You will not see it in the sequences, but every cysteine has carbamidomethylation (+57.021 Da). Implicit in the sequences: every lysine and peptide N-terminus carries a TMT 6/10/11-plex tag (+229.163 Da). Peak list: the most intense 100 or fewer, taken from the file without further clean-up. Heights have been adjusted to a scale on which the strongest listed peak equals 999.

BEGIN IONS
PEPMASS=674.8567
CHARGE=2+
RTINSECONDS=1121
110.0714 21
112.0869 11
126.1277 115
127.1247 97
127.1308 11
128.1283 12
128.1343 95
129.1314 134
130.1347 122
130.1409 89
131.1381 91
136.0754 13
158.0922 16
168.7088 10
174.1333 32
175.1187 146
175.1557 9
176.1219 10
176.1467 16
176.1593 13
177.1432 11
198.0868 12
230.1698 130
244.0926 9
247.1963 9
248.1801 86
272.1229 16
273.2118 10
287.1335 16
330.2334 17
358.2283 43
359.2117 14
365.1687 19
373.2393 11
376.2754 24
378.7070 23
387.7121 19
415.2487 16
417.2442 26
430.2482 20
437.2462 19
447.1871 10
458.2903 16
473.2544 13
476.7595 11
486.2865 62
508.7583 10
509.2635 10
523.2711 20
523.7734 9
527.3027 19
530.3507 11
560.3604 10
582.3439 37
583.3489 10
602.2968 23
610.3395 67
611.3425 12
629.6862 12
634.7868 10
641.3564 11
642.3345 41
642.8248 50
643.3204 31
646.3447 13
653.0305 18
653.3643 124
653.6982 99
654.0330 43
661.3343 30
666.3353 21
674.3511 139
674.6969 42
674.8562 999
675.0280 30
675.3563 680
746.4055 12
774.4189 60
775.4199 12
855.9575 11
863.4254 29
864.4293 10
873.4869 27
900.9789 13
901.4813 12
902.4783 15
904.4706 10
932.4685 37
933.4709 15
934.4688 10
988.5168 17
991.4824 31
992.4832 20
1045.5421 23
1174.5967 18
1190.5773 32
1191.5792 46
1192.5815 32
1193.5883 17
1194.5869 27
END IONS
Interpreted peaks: 674.86 -> p²⁺; 675.36 -> p²⁺ M+1; 175.12 -> y1; 129.13 -> tag reporter; 230.17 -> cleaved tag; 130.13 -> tag reporter; 126.13 -> tag reporter; 127.12 -> tag reporter; 128.13 -> tag reporter; 131.14 -> tag reporter; 130.14 -> tag reporter; 486.29 -> b3; 358.23 -> b1; 932.47 -> b7; 991.48 -> y9; 863.43 -> y7; 417.24 -> y3; 1045.54 -> b8; 666.34 -> p-NH3²⁺; 992.48 -> y9 M+1; 1174.60 -> b9; 330.23 -> a1; 415.25 -> b2; 458.29 -> a3; 158.09 -> y1-NH3; 287.13 -> y2-NH3; 933.47 -> b7 M+1; 136.08 -> Imm-Y; 128.13 -> tag reporter; 746.41 -> b5; 127.13 -> tag reporter; 112.09 -> Imm-R-NH3; 934.47 -> b7 M+2; 447.19 -> int(PYGE); 176.12 -> y1 M+1; 904.47 -> a7; 864.43 -> y7 M+1
Best hit: QGAPYGEIER
Match probability: 99%
Modifications: only the fixed ones; Mass error: +0.2 ppm; Bonds covered: 7 of 9; From protein: Bifunctional uridylyltransferase/uridylyl-removing enzyme (glnD, A0ABX6NGX4); Residues: 519-528; Species: Oceanidesulfovibrio marinus; Order not shown by the fragments: P4-Y5, G6-E7

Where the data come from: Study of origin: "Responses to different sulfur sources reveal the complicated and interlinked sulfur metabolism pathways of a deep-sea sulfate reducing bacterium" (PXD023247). Sample origin: Oceanidesulfovibrio marinus. Sample conditions: run type: fraction series; strain: CS1; material: cells. For digestion, trypsin was used. Precursors were fragmented using HCD; instrument: Q Exactive Plus.